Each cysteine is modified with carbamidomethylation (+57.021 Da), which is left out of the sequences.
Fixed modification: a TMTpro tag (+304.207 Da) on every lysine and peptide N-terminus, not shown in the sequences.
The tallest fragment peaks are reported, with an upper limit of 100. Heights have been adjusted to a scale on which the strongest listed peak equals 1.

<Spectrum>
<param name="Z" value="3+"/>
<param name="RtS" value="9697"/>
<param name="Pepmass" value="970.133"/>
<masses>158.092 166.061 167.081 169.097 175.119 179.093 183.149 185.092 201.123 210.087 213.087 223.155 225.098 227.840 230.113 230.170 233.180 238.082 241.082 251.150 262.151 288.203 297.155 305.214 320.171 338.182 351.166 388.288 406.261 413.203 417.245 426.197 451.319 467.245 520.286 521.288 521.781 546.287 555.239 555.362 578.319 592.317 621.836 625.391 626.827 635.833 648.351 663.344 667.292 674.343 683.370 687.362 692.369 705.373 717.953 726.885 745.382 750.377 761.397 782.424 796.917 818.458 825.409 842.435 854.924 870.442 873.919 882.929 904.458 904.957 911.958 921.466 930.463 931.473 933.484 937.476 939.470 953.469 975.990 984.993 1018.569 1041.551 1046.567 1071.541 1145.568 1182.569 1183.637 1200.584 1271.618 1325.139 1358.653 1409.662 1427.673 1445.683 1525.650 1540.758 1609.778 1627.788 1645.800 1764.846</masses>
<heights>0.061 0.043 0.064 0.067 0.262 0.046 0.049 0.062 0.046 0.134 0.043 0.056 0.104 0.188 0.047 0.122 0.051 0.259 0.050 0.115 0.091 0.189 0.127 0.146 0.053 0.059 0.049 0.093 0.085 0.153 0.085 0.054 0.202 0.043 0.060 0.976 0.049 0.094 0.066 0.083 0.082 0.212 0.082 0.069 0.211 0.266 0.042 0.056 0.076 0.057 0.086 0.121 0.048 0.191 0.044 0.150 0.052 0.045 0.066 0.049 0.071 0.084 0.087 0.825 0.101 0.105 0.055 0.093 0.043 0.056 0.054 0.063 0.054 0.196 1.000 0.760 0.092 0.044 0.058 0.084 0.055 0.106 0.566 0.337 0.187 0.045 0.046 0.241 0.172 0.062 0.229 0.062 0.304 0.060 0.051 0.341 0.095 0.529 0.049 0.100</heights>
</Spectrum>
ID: TDPSLDLHSLS[Phospho]SAETQPAQEELR (confidence 85%); TDPSLDLHS[Phospho]LSSAETQPAQEELR (confidence 10%)
Bonds covered: 20 of 22
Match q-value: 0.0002
Organism: Homo sapiens
Precursor neutral mass: 2907.377 Da
Order not fixed by the main ion series: P3-S4, T15-Q16
Assigned peaks for the first candidate: 158.092 [y1-NH3] | 167.081 [PS-H2O internal] | 169.097 [PA internal] | 175.119 [y1] | 185.092 [PS internal] | 201.123 [SL internal] | 213.087 [DP internal] | 223.155 [LH-CO internal] | 225.098 [HS internal] | 230.113 [TQ internal] | 251.150 [LH internal] | 288.203 [y2] | 297.155 [QPA internal] | 305.214 [intact tag] | 320.171 [LHS-H2O internal] | 338.182 [LHS internal] | 406.261 [b1] | 413.203 [DPSL internal] | 417.245 [y3] | 426.197 [PAQE internal] | 521.288 [b2] | 546.287 [y4] | 555.239 [PAQEE internal] | 592.317 [b8^2] | 626.827 [b9-H2O^2] | 635.833 [b9^2] | 663.344 [PSLDLH internal] | 674.343 [y5] | 683.370 [b10-H2O^2] | 687.362 [b4-H2O] | 692.369 [b10^2] | 705.373 [b4] | 726.885 [b11-H3PO4^2] | 745.382 [y6] | 818.458 [b5] | 825.409 [y7-NH3] | 842.435 [y7] | 870.442 [b14-H3PO4^2] | 882.929 [y16-H3PO4^2] | 933.484 [b6] | 937.476 [parent-H3PO4^3] | 939.470 [y17-H3PO4^2] | 953.469 [y8-NH3] | 984.993 [b16-H3PO4^2] | 1018.569 [a7] | 1046.567 [b7] | 1071.541 [y9] | 1145.568 [y21-H3PO4^2] | 1182.569 [y10-H2O] | 1183.637 [b8] | 1200.584 [y10] | 1271.618 [y11] | 1358.653 [y12] | 1427.673 [y13-H3PO4] | 1525.650 [y13] | 1540.758 [y14-H3PO4] | 1627.788 [y15-H3PO4] | 1764.846 [y16-H3PO4]

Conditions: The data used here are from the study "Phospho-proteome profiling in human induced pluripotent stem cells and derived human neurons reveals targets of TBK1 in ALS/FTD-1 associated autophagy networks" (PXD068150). Species of origin: Homo sapiens. Sample details: method: TMTpro 18-plex, Orbitrap HCD MS2. Proteins were digested with trypsin. Which fragmentation method? HCD.